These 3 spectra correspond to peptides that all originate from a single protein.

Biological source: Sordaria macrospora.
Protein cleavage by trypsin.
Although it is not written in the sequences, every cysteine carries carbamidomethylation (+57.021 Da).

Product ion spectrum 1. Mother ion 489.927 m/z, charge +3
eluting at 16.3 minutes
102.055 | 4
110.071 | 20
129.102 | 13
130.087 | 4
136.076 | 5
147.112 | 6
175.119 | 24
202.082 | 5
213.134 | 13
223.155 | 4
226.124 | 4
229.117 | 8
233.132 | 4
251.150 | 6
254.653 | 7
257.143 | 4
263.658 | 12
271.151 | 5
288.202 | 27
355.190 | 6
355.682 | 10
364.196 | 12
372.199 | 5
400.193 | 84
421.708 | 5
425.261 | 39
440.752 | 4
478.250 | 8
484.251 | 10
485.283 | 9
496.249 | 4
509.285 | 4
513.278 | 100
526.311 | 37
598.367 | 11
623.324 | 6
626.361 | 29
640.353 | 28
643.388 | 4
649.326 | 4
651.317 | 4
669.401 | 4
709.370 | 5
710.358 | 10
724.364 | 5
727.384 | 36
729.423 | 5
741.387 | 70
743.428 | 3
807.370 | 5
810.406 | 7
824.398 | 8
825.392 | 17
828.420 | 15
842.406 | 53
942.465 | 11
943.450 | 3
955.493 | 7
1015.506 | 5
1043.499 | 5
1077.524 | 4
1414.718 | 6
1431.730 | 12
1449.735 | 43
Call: RNELLDSNTHLR, almost certain
Annotation: 513.278 is b4 | 400.193 is b3 | 741.387 is b6 | 842.406 is y7 | 425.261 is y3 | 526.311 is y4 | 727.384 is y6 | 626.361 is b5 | 640.353 is y5 | 288.202 is y2 | 175.119 is y1 | 110.071 is immonium H | 825.392 is y7-NH3 | 828.420 is b7 | 213.134 is y3 2+ | 364.196 is y6 2+ | 263.658 is y4 2+ | 942.465 is b8 | 598.367 is a5 | 710.358 is y6-NH3 | 355.682 is y6-NH3 2+ | 484.251 is p-NH3 3+ | 485.283 is a4 | 824.398 is y7-H2O | 229.117 is internal LD | 478.250 is y8 2+ | 810.406 is b7-H2O | 955.493 is y8 | 254.653 is y4-H2O 2+ | 623.324 is y5-NH3 | 251.150 is internal HL | 355.190 is y6-H2O 2+ | 372.199 is a3 | 271.151 is b2 | 724.364 is b6-NH3 | 202.082 is internal SN | 709.370 is y6-H2O | 421.708 is y7 2+ | 496.249 is b4-NH3 | 257.143 is b4 2+ | 102.055 is immonium E | 223.155 is internal HL-CO | 509.285 is y4-NH3

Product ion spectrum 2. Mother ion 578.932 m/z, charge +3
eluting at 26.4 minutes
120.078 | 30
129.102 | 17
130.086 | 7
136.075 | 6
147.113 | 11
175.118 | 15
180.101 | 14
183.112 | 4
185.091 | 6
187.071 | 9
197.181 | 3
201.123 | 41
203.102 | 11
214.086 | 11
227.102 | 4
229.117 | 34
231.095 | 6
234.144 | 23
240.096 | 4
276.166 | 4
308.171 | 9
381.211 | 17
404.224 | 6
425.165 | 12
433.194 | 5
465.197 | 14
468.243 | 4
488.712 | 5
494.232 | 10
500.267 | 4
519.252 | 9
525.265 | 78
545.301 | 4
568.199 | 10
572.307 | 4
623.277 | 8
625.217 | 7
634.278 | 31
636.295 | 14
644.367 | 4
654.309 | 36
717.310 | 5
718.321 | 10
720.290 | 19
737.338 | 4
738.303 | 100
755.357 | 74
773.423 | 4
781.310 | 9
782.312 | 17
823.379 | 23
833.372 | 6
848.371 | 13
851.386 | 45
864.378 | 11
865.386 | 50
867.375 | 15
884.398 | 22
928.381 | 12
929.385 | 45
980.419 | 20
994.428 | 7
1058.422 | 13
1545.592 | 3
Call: LGHGEEDLETEGSFSK, almost certain
Annotation: 738.303 is b7 | 525.265 is y5 | 755.357 is y7 | 851.386 is b8 | 654.309 is y6 | 634.278 is b12 2+ | 120.078 is immonium F | 234.144 is y2 | 884.398 is y8 | 720.290 is b7-H2O | 381.211 is y3 | 129.102 is y1-H2O | 867.375 is y8-NH3 | 636.295 is y6-H2O | 203.102 is internal ET-CO | 147.113 is y1 | 494.232 is b5 | 308.171 is b3 | 187.071 is internal GE | 623.277 is b6 | 130.086 is y1-NH3 | 231.095 is internal ET | 833.372 is b8-H2O | 468.243 is y4 | 737.338 is y7-H2O
Probably co-isolated: VEFM(ox)DDQTR, 2+, precursor 578.75. Ions: 175.118 is y1 | 229.117 is b2 | 276.166 is y2 | 404.224 is y3 | 519.252 is y4 | 781.310 is y6 | 928.381 is y7

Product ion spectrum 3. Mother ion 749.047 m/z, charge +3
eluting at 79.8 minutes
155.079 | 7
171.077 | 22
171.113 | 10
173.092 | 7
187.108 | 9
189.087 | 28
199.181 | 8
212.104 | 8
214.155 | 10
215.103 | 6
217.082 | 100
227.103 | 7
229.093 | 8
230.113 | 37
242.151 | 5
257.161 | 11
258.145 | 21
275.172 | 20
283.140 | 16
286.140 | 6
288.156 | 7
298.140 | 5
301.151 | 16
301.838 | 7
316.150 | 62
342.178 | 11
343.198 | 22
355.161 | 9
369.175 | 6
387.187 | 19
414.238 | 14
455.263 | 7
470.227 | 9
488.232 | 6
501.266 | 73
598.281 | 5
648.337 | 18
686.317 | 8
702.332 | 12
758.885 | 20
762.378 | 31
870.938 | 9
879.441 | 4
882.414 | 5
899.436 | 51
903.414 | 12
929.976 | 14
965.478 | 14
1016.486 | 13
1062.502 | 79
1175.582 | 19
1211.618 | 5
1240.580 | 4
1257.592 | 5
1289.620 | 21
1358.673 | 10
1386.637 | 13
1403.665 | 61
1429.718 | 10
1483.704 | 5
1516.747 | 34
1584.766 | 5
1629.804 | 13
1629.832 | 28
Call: TDVATQIINNIYHNFPEQK, almost certain
Annotation: 217.082 is b2 | 1062.502 is y8 | 501.266 is y4 | 316.150 is b3 | 1403.665 is y11 | 899.436 is y7 | 230.113 is internal TQ | 1516.747 is y12 | 762.378 is y6 | 1629.832 is y13 | 189.087 is a2 | 343.198 is internal TQI | 1289.620 is y10 | 258.145 is y2-NH3 | 758.885 is y12 2+ | 275.172 is y2 | 387.187 is b4 | 1175.582 is y9 | 648.337 is y5 | 301.151 is internal ATQ | 283.140 is internal ATQ-H2O | 929.976 is y15 2+ | 1386.637 is y11-NH3 | 702.332 is y11 2+ | 342.178 is internal INN | 257.161 is y2-H2O | 171.113 is internal VA | 214.155 is internal QI-CO | 355.161 is internal PEQ | 470.227 is b5-H2O | 870.938 is y14-NH3 2+ | 187.108 is internal DV-CO | 229.093 is internal NN | 212.104 is internal TQ-H2O | 455.263 is internal IINN | 227.103 is internal PE | 288.156 is a3 | 173.092 is internal AT | 215.103 is internal DV | 369.175 is b4-H2O | 488.232 is b5 | 286.140 is internal DVA | 298.140 is b3-H2O | 882.414 is y7-NH3 | 242.151 is internal QI | 598.281 is b6-H2O | 879.441 is y14 2+

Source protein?
Pre-mRNA-splicing factor (SMACR_02141, A0A8S8ZTB4).

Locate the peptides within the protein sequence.
RNELLDSNTHLR (185-196), TDVATQIINNIYHNFPEQK (831-849), LGHGEEDLETEGSFSK (880-895).

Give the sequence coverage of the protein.
Coverage: 47 of 1434 residues, 3%.